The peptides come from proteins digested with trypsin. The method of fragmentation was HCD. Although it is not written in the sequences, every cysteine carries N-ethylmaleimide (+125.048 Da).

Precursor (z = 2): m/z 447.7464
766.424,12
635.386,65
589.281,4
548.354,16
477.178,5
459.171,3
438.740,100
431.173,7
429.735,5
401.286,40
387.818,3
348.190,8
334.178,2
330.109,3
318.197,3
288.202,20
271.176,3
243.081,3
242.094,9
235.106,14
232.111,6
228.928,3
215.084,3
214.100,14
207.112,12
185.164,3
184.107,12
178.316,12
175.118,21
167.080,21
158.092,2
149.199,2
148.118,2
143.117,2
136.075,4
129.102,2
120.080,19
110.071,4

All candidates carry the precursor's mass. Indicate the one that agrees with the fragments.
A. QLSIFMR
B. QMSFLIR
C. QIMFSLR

Answer: B

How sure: 99%
Annotated peaks: 120.080 imm. F | 158.092 y1-NH3+ | 175.118 y1+ | 207.112 int SF-CO | 232.111 a2+ | 235.106 int SF | 242.094 b2-H2O+ | 243.081 b2-NH3+ | 271.176 y2-NH3+ | 288.202 y2+ | 318.197 y5++ | 330.109 b3-NH3+ | 348.190 int SFL | 401.286 y3+ | 438.740 p-H2O++ | 477.178 b4-NH3+ | 548.354 y4+ | 589.281 b5-H2O+ | 635.386 y5+ | 766.424 y6+